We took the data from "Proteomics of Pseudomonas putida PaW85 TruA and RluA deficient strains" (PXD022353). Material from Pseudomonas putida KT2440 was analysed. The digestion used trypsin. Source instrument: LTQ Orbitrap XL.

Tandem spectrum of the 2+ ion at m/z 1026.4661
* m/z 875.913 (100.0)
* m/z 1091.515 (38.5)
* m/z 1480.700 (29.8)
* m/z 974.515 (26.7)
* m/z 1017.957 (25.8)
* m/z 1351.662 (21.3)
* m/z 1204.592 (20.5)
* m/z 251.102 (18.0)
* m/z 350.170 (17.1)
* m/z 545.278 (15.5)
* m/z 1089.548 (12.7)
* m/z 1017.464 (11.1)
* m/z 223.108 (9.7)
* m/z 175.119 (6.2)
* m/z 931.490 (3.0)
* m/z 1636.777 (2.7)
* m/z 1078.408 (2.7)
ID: WDGATMSVDDMINEGVRR (prob. 90%)
Chemical formula: C84H134N26O30S2 | Theoretical neutral mass: 2050.9201 Da | Error: -1.2 ppm | Matched intensity: 56% | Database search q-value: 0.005 | Protein: Fumarate hydratase class I (PP_0897, Q88PF3) | Order not fixed by the main ion series: W1-D2, G3-D9, M11-R17
Ion assignments: 175.119 is y1 | 545.278 is y9²⁺ | 875.913 is y16²⁺ | 974.515 is y8 | 1017.464 is precursor-H2O²⁺ | 1017.957 is precursor-NH3²⁺ | 1078.408 is b10 | 1089.548 is y9
Further peaks fit a co-eluting peptide: SSIEGVEFIC[Carbamidomethyl]ANTDAQALK (2+), giving 931.490 is y9 | 1091.515 is y10 | 1204.592 is y11 | 1351.662 is y12